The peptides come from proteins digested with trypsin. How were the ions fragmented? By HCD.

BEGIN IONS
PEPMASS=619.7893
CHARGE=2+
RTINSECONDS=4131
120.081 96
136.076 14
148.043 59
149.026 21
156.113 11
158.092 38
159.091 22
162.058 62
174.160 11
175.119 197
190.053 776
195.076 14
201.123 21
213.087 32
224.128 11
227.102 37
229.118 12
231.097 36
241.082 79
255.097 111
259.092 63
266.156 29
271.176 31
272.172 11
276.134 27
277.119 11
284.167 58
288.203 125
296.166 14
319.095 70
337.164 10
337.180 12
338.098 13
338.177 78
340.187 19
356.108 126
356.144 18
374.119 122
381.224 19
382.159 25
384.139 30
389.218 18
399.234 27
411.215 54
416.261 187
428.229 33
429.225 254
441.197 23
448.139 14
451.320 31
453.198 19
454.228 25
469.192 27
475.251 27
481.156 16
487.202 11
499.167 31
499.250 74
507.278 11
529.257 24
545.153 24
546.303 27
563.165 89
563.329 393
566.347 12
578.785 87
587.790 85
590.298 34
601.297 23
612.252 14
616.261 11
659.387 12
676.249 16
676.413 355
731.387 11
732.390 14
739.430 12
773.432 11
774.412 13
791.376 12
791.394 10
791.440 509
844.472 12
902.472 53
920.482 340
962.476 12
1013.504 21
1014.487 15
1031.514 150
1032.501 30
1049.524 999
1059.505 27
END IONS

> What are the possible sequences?
(ac)-M(ox)EEDLFQLR (almost certain, 99%)

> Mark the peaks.
175.12 y1, 288.20 y2, 416.26 y3, 563.33 y4, 676.41 y5, 791.44 y6, 920.48 y7, 1049.52 y8, 190.05 b1, 319.10 b2, 448.14 b3, 563.17 b4, 676.25 b5, 158.09 y1-NH3, 271.18 y2-NH3, 399.23 y3-NH3, 546.30 y4-NH3, 659.39 y5-NH3, 773.43 y6-H2O, 774.41 y6-NH3, 902.47 y7-H2O, 1031.51 y8-H2O, 1032.50 y8-NH3, 255.10 b2-CH4SO, 384.14 b3-CH4SO, 499.17 b4-CH4SO, 545.15 b4-H2O, 612.25 b5-CH4SO, 162.06 a1, 587.79 p-CH4SO(2+), 201.12 int(DL-CO), 229.12 int(DL), 231.10 int(EE-CO), 241.08 int(EE-H2O), 259.09 int(EE), 276.13 int(FQ), 356.11 int(EED-H2O), 374.12 int(EED), 389.22 int(LFQ), 487.20 int(EEDL), 120.08 immonium F

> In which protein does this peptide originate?
Synaptic vesicle 2-related protein (Svop, Q8BFT9), residues 1 to 9.